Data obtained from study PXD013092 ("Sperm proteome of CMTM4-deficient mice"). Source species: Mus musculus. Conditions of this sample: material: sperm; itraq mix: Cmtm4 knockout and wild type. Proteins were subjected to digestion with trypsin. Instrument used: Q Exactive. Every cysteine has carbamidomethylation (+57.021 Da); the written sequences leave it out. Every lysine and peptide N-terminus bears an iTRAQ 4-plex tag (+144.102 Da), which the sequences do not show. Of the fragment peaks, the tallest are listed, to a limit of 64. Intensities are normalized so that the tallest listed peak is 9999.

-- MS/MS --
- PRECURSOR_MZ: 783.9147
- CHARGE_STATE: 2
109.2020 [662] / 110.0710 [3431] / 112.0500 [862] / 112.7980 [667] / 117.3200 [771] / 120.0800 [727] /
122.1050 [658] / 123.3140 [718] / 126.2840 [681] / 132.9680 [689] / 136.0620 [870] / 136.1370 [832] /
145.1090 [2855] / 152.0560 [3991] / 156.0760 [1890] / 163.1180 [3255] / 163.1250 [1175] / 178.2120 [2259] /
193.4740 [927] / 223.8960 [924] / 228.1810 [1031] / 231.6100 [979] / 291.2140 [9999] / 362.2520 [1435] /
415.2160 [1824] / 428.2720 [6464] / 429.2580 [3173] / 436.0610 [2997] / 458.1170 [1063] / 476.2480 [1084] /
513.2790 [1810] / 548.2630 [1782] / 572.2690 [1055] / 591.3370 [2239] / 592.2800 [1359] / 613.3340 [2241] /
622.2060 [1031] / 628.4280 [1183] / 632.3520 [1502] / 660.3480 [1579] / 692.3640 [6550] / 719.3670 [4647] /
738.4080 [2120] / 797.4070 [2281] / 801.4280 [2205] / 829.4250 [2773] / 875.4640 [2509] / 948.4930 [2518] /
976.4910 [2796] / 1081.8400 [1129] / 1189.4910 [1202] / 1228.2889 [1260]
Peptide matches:
1. KCDHFYHK (0.99)
Modifications: only the fixed ones | Formula: C63[13C]9H107N18[15N]3O16S | Calculated monoisotopic mass: 1565.8138 Da | Protein: Probable threonine protease PRSS50 (Prss50, Q8BLH5) | Position in protein: 326-333 | Residues whose order the peaks leave open: K1-D3
Marked peaks:
291.21	y1
692.36	b3
428.27	y2
110.07	immonium H
145.11	cleaved tag
976.49	b5
829.43	b4
948.49	a5
875.46	y5
591.34	y3
801.43	a4
738.41	y4
415.22	b4^2
120.08	immonium F